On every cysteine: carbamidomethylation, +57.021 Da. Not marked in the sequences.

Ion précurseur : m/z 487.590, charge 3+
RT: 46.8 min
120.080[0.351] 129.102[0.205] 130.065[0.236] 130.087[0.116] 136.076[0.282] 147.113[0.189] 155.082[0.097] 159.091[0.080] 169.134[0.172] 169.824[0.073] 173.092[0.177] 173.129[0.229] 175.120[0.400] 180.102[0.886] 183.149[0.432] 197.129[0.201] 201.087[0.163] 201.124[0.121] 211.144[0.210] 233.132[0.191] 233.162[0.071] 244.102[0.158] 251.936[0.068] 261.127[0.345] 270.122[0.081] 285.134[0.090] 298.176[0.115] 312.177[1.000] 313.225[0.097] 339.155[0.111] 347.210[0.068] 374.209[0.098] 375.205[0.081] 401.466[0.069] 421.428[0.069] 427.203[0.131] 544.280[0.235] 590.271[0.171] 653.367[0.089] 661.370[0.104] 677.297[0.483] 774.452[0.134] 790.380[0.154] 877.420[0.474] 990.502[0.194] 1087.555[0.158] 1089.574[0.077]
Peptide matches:
* LM[Oxidation]LPISLSYDHR (prob. 0.99)
Monoisotopic mass: 1459.7493 Da | Explained intensity: 60% | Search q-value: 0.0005 | Protein match: Acetyltransferase component of pyruvate dehydrogenase complex (aceF, Q5ZVD7) | Position in protein: 513-524
Peak labels: 175.120: y1 | 312.177: y2 | 427.203: y3 | 590.271: y4 | 677.297: y5 | 339.155: y5^2+ | 790.380: y6 | 877.420: y7 | 990.502: y8 | 1087.555: y9 | 544.280: y9^2+ | 261.127: b2 | 374.209: b3 | 197.129: b2-64 | 653.367: b6-18 | 233.132: a2 | 173.129: IS-28 internal | 183.149: LP-28 internal | 201.124: IS internal | 211.144: LP internal | 298.176: PIS internal | 136.076: immonium Y

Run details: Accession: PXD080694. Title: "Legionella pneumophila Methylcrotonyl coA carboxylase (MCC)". The study covers Legionella pneumophila subsp. pneumophila and Legionella pneumophila subsp. pneumophila str. Philadelphia 1. Proteins were subjected to digestion with trypsin. Acquired on Orbitrap Exploris 240.